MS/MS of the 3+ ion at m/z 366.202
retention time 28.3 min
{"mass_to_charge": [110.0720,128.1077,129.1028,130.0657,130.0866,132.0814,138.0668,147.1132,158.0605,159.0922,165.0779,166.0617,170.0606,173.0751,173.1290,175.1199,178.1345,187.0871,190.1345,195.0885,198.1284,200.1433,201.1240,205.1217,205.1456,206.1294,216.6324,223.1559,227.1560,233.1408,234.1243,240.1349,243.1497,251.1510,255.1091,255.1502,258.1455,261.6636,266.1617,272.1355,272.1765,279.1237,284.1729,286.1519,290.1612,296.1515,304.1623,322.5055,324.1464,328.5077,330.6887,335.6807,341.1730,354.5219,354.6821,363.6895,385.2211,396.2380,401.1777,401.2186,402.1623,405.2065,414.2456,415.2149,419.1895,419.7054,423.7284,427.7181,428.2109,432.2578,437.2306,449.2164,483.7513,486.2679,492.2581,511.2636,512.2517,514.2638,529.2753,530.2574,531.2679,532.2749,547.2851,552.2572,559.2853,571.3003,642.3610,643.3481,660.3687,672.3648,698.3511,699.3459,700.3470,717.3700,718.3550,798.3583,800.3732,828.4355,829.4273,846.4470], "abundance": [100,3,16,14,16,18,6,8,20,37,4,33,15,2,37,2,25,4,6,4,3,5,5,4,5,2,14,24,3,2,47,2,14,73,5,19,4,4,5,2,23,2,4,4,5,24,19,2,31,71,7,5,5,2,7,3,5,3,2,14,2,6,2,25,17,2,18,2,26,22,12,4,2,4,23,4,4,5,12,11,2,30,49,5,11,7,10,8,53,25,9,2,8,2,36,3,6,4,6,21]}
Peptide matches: {"LHWIDREK": "99%"}
PTMs: none
Calculated mass: 1095.5825 Da
Intensity explained: 55%
Protein's organism: Homo sapiens
Neutral mass: 1095.584 Da
Stretches of unproven order: R6-E7
Ions assigned: 110.0720 = Imm-H, 129.1028 = y1-H2O, 130.0866 = y1-NH3, 147.1132 = y1, 159.0922 = Imm-W, 216.6324 = y3²⁺, 223.1559 = a2, 233.1408 = b2-H2O, 251.1510 = b2, 258.1455 = y2-H2O, 272.1355 = int(DR), 286.1519 = int(RE), 296.1515 = int(HW-CO), 324.1464 = int(HW), 328.5077 = y7³⁺, 330.6887 = y5²⁺, 385.2211 = int(IDR), 401.1777 = int(DRE), 414.2456 = y3-H2O, 415.2149 = y6-NH3²⁺, 423.7284 = y6²⁺, 432.2578 = y3, 437.2306 = b3, 492.2581 = y7²⁺, 514.2638 = int(IDRE), 529.2753 = y4-H2O, 530.2574 = y4-NH3, 547.2851 = y4, 552.2572 = int(HWID), 571.3003 = int(WIDR), 642.3610 = y5-H2O, 643.3481 = y5-NH3, 660.3687 = y5, 828.4355 = y6-H2O, 829.4273 = y6-NH3, 846.4470 = y6

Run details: Species: Homo sapiens. The proteins had been digested by trypsin. The fragmentation method was HCD.